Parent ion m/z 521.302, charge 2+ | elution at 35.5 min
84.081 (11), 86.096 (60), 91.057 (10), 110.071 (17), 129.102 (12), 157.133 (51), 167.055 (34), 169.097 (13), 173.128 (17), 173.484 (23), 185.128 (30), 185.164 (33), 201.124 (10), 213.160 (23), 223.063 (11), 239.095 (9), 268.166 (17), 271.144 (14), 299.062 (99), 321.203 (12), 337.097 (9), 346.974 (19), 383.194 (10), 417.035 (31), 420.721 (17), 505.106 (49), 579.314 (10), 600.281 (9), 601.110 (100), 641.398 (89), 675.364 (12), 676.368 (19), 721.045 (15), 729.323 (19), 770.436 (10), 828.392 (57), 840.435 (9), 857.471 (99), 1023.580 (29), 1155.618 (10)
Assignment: ALSEPAVVQK
How sure: 0.90
Formula: C46H80N12O15; Theoretical neutral mass: 1040.5866 Da; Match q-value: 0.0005; Organism: Homo sapiens; Precursor neutral mass: 1040.589 Da; Stretches of unproven order: A1-L2, P5-K10
What each peak is:
857.471 → y8
641.398 → y6
86.096 → immonium L/I
157.133 → a2
185.128 → b2
268.166 → internal PAV
129.102 → y1-H2O
321.203 → y6++
84.081 → immonium K-NH3
383.194 → b4-H2O
770.436 → y7

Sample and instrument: Sample source (organism): Homo sapiens. Recorded for this sample: run type: fraction series; strain: SK-N-MC expressing HLA-A*02:01; material: cells; health: Ewing sarcoma; treatment: untreated; extract: HLA class I peptides (bb7.2 immunoprecipitation); fraction: 2. Was there a digestion step? No, the peptides were measured without protease treatment. What were the spectra measured on? Orbitrap Fusion.